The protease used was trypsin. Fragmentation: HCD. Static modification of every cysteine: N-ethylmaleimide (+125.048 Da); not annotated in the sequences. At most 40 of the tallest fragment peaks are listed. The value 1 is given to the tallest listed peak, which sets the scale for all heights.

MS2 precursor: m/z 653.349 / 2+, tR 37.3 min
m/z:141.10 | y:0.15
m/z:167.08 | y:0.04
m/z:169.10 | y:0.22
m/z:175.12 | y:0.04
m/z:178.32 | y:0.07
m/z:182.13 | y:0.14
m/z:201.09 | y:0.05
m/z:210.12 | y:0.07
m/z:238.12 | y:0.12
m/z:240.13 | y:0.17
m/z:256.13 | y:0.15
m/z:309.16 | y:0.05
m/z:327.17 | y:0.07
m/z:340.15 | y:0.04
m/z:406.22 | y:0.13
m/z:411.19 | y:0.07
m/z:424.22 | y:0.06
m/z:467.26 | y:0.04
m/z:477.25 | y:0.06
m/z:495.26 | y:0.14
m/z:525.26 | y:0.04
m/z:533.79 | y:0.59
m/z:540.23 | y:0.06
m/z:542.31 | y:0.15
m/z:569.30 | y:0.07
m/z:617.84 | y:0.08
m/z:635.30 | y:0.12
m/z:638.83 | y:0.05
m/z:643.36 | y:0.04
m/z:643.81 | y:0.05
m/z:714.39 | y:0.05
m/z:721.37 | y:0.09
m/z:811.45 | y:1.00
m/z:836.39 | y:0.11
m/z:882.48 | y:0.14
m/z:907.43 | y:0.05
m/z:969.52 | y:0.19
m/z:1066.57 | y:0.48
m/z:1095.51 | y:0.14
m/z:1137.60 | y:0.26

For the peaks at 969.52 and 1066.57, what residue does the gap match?
The gap equals 97.05 and corresponds to proline (P), which has a residue mass of 97.05.

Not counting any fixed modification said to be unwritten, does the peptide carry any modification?
Modifications to report: none.

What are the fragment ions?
{"y1 +R": 175.12, "y5": 542.31, "y6 +T": 643.36, "y7 +A": 714.39, "y8 +P": 811.45, "y8^2": 406.22, "y9 +A": 882.48, "y10 +S": 969.52, "y11 +P": 1066.57, "y11^2": 533.79, "y12 +A": 1137.60, "y12^2": 569.30, "y13^2 +P": 617.84, "b2 +AP": 169.10, "b3 +A": 240.13, "b5 +PS": 424.22, "b6 +A": 495.26, "b6-H2O": 477.25, "a2": 141.10, "a6": 467.26, "int. APS-H2O": 238.12, "int. APS": 256.13, "int. APSA": 327.17}

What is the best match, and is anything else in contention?
APAPSAPATPAQAR (prob. 99%)

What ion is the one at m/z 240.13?
Peak m/z 240.13 -> b3: the first 3 residues (APA), charge 1+.

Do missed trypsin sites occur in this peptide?
None present.

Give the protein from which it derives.
MICOS complex subunit MIC10 (RHTO0S_11e02564g, A0A061B6T0, Rhodotorula toruloides), residues 3 to 16 (shared; other genes: 1).